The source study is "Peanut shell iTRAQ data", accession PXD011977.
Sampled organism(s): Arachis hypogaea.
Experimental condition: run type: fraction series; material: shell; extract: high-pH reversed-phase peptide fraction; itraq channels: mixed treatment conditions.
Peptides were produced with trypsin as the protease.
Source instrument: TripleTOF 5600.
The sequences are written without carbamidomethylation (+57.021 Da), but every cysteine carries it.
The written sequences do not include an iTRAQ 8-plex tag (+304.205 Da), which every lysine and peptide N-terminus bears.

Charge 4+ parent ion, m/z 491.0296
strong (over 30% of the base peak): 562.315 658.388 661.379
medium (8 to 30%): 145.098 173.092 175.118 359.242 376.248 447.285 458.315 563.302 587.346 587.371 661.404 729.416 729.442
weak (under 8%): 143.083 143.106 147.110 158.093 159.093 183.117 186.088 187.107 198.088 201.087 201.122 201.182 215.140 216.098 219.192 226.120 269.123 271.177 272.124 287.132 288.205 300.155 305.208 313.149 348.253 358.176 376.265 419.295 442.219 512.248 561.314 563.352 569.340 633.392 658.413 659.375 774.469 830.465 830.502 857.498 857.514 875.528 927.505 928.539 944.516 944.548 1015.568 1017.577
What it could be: {"AADVITAANTAAEVALR": "99%"}
Error: -0.2 ppm
Share of listed intensity explained: 76%
Bond coverage: 16 of 16
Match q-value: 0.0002
Observed mass: 1960.089 Da
Stretches of unproven order: none
Assignments: 143.083 internal-AA | 145.098 internal-TA-CO | 158.093 y1-NH3 | 173.092 internal-TA | 175.118 y1 | 186.088 internal-AN | 198.088 internal-NT-H2O | 201.087 internal-AE | 215.140 internal-IT | 216.098 internal-NT | 271.177 y2-NH3 | 272.124 internal-AAE | 288.205 y2 | 300.155 internal-AEV | 348.253 a1 | 359.242 y3 | 376.248 b1 | 419.295 a2 | 447.285 b2 | 458.315 y4 | 562.315 b3 | 569.340 y5-H2O | 587.346 y5 | 633.392 a4 | 658.388 y6 | 661.379 b4 | 729.416 y7 | 774.469 b5 | 830.465 y8 | 857.498 b6-H2O | 875.528 b6 | 927.505 y9-NH3 | 928.539 b7-H2O | 944.516 y9 | 1015.568 y10 | 1017.577 b8